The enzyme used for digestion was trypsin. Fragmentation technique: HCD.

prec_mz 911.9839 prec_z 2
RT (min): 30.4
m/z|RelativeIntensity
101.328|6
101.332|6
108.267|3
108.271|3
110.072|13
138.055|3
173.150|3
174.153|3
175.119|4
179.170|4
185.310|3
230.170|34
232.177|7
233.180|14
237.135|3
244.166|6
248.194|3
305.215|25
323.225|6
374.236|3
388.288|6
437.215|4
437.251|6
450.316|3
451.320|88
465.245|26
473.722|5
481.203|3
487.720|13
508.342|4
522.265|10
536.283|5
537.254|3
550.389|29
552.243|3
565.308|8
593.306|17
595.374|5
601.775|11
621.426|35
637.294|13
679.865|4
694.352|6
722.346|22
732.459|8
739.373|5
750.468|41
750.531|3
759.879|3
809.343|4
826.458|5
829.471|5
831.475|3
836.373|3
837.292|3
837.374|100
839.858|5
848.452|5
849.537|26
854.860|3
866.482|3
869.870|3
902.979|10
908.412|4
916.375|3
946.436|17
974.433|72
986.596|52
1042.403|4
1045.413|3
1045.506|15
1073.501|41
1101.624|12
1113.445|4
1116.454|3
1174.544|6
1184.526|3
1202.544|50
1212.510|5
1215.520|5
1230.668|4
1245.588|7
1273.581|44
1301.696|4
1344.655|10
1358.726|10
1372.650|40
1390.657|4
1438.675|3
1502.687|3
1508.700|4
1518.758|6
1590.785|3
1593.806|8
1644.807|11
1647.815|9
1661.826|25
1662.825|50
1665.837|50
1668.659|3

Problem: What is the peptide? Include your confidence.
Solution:
* [+304.2071]-C[+57.0215]GAEDHVEAVK[+304.2071], 99%

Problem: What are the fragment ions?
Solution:
110.07  imm H
237.14  int. HV
305.22  cleaved tag
437.22  int. HVEA
437.25  a1
451.32  y1
465.25  b1
481.20  int. EDHV
487.72  b6²⁺
522.27  b2
537.25  b7²⁺
550.39  y2
565.31  a3
593.31  b3
601.78  b8²⁺
621.43  y3
637.29  b9²⁺
679.87  y10²⁺
694.35  a4
722.35  b4
732.46  y4-H2O
750.47  y4
837.37  b5
849.54  y5
902.98  p-H2O²⁺
946.44  a6
974.43  b6
986.60  y6
1045.51  a7
1073.50  b7
1101.62  y7
1174.54  a8
1184.53  b8-H2O
1202.54  b8
1230.67  y8
1245.59  a9
1273.58  b9
1301.70  y9
1344.66  a10
1358.73  y10
1372.65  b10

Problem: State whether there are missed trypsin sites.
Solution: There are none.

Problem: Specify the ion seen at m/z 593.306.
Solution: Peak at m/z 593.306, assigned b3: the first 3 residues (CGA), charge 1+.

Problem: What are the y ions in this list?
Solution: y1, y2, y3, y4, y5, y6, y7, y8, y9 and y10.